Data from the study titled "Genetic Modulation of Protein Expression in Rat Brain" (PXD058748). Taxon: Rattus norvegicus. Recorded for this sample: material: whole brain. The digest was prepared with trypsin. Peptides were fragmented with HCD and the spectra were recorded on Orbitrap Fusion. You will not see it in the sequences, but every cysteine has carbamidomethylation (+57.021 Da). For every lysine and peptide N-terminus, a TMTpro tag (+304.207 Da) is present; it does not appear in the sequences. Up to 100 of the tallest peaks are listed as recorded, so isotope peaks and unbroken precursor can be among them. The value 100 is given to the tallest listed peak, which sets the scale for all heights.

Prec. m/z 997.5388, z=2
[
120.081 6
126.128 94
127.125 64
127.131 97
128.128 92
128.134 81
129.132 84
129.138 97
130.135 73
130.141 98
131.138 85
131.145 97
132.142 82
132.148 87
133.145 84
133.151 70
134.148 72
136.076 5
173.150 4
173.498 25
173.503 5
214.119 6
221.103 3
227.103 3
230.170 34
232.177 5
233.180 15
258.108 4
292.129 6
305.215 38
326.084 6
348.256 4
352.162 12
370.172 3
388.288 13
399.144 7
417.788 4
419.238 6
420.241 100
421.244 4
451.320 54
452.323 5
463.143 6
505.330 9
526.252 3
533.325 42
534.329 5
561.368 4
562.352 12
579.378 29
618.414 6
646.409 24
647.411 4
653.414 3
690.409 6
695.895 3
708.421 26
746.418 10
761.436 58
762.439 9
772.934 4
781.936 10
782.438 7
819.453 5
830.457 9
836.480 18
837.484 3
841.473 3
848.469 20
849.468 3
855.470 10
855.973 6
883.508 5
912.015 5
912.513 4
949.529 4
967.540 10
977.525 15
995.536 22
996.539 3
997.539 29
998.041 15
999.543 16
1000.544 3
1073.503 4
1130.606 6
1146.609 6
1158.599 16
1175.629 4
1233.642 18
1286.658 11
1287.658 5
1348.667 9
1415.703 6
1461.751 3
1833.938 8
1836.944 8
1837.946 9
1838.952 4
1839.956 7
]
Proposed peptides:
* DIIDSFYQEQK (99%)
Mods: only the fixed ones
Molecular formula: C78[13C]14H142N16[15N]4O28
Theoretical neutral mass: 1993.0654 Da
Explained intensity: 88%
Order not fixed by the main ion series: none
Peak annotations: y1 +K at 451.320 | y2 +Q at 579.378 | y3 +E at 708.421 | y4 +Q at 836.480 | y5 +Y at 999.543 | y6 +F at 1146.609 | y7 +S at 1233.642 | y8 +D at 1348.667 | y9 +I at 1461.751 | b1 +D at 420.241 | b2 +I at 533.325 | b3 +I at 646.409 | b4 +D at 761.436 | b5 +S at 848.469 | b6 +F at 995.536 | b7 +Y at 1158.599 | b8 +Q at 1286.658 | b9 +E at 1415.703 | y2-H2O at 561.368 | y2-NH3 at 562.352 | y3-H2O at 690.409 | y4-NH3 at 819.453 | b5-H2O at 830.457 | b6-H2O at 977.525 | a2 at 505.330 | a3 at 618.414 | a6 at 967.540 | a7 at 1130.606 | precursor++ at 997.539 | internal-QE at 258.108 | internal-YQ at 292.129 | imm(F) at 120.081 | imm(Y) at 136.076 | intact tag at 305.215 | tag reporter at 126.128 | tag reporter at 127.125 | tag reporter at 127.131 | tag reporter at 128.128 | tag reporter at 128.134 | tag reporter at 129.132 | tag reporter at 129.138 | tag reporter at 130.135 | tag reporter at 130.141 | tag reporter at 131.138 | tag reporter at 131.145 | tag reporter at 132.142 | tag reporter at 132.148 | tag reporter at 133.145 | tag reporter at 133.151 | tag reporter at 134.148 | b1 isotope at 421.244 | y1 isotope at 452.323 | b2 isotope at 534.329 | b3 isotope at 647.411 | b4 isotope at 762.439 | y4 isotope at 837.484 | b5 isotope at 849.468 | b6 isotope at 996.539 | precursor++ isotope at 998.041 | y5 isotope at 1000.544 | b8 isotope at 1287.658